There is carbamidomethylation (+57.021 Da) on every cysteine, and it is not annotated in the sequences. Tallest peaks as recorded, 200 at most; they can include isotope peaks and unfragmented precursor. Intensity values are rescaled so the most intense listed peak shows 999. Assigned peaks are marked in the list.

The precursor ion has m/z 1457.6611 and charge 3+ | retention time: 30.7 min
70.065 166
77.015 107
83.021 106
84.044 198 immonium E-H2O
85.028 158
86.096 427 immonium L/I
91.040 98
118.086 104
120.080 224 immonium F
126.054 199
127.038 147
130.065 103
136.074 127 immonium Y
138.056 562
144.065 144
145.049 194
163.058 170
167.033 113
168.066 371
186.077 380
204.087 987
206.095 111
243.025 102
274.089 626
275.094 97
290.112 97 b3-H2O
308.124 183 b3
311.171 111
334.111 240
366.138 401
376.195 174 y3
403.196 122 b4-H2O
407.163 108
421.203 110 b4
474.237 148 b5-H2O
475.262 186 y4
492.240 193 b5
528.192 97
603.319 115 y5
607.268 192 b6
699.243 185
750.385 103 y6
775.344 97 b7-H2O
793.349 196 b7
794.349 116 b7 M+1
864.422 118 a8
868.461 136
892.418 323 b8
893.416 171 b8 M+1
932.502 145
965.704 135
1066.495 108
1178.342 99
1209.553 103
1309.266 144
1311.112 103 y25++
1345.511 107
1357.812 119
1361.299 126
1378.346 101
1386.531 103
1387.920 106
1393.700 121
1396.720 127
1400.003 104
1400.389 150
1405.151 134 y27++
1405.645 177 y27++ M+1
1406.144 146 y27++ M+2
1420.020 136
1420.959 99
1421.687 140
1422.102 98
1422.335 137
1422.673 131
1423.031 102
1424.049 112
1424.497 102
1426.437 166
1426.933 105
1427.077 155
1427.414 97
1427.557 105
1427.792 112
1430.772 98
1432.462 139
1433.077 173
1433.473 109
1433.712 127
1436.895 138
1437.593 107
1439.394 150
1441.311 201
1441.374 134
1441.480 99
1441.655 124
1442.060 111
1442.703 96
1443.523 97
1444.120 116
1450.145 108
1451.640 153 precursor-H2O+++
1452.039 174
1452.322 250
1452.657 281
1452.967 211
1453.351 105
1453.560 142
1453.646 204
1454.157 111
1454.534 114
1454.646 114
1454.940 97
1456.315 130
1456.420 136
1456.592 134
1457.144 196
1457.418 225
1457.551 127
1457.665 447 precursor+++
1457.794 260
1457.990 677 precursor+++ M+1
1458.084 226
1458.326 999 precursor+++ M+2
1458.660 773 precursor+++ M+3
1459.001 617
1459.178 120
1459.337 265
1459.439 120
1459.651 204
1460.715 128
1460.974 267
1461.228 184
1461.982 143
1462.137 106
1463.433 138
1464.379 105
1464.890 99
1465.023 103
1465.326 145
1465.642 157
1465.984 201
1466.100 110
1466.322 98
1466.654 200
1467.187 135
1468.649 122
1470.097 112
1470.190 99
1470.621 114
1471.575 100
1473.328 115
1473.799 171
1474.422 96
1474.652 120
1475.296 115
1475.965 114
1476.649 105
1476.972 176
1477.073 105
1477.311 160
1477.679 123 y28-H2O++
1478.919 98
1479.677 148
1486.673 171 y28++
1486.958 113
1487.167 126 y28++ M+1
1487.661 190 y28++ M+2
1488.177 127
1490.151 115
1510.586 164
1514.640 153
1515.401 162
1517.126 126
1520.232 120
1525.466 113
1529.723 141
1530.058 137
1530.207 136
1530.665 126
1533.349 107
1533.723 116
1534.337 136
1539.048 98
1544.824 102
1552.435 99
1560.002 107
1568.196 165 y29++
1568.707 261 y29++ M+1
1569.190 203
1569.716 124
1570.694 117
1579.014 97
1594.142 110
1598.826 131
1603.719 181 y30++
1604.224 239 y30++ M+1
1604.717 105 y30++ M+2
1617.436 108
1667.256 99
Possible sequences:
#1 GYSLADWVCLAYYTSGFNTAAVDHEADGSTNNGIFQVNSR - 90%
Elemental formula: C191H276N52O65S
Error: +0.1 ppm
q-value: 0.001
Taxon: Equus caballus
Order taken from the database: G1-S3, C9-L10, T14-S15, G16-I34, N38-R40

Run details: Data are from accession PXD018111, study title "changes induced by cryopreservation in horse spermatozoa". The sample derives from Equus caballus. The study examines how cryopreservation changes the proteome of stallion spermatozoa. It uses a split-sample design: each ejaculate was divided into a fresh aliquot and a frozen-thawed aliquot. Samples were pooled per stallion before LC-MS/MS proteomics. Experimental condition: material: spermatozoa; method: UHPLC-Q-TOF MS/MS, positive mode. The digestion used trypsin. Precursor fragmentation: CID.